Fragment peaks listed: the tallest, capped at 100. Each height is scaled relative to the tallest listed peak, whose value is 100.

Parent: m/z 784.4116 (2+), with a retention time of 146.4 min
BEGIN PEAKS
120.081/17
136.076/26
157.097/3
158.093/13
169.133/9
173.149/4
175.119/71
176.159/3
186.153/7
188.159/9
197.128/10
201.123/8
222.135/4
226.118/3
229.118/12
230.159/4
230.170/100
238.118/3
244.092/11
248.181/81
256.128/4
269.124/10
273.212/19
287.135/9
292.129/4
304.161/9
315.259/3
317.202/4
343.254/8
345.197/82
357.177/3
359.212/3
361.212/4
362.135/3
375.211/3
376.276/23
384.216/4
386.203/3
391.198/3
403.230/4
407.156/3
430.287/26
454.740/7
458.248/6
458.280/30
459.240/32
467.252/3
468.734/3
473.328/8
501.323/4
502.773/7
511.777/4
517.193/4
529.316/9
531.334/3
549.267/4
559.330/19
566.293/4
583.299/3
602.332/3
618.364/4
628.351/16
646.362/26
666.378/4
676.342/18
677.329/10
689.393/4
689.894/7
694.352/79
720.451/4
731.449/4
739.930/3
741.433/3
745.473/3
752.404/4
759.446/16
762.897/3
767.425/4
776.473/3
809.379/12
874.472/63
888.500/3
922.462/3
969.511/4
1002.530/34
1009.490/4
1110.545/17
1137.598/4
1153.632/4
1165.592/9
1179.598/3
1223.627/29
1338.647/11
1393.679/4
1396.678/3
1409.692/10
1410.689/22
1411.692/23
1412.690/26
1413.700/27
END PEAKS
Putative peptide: [TMT6plex]-DITSLDQYVER - secure, 99%
Mods: a TMT 6/10/11-plex tag on the N-terminus
Chemical formula: C65[13C]4H111N16[15N]O24
Error: -0.4 ppm
Share of listed intensity explained: 61%
Bonds covered: 10 of 10
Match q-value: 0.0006
Neutral mass: 1566.809 Da
Stretches of unproven order: none
Assigned peaks: 136.076 = immonium Y; 158.093 = y1-NH3; 175.119 = y1; 201.123 = int(SL); 229.118 = int(LD); 230.170 = tag ion; 244.092 = int(DQ); 287.135 = y2-NH3; 292.129 = int(QY); 304.161 = y2; 317.202 = a1; 345.197 = b1; 357.177 = int(LDQ); 386.203 = y3-NH3; 391.198 = int(QYV); 403.230 = y3; 407.156 = int(DQY); 430.287 = a2; 458.280 = b2; 531.334 = a3; 549.267 = y4-NH3; 559.330 = b3; 566.293 = y4; 618.364 = a4; 628.351 = b4-H2O; 646.362 = b4; 676.342 = y5-H2O; 677.329 = y5-NH3; 694.352 = y5; 731.449 = a5; 741.433 = b5-H2O; 759.446 = b5; 809.379 = y6; 874.472 = b6; 922.462 = y7; 1002.530 = b7; 1009.490 = y8; 1110.545 = y9; 1137.598 = a8; 1165.592 = b8; 1223.627 = y10

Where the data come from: The sample comes from Homo sapiens. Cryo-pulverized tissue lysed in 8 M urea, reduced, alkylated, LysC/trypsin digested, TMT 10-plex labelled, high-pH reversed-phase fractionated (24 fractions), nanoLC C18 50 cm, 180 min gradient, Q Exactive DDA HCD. The sample: material: lung tissue; clinical group: never-smoker lung adenocarcinoma without EGFR or ALK alteration; extract: tryptic peptides, high-pH reversed-phase fraction, global proteome; fraction: 3. Proteolysis was carried out with trypsin. Peptides were fragmented with HCD and the spectra were recorded on Q Exactive.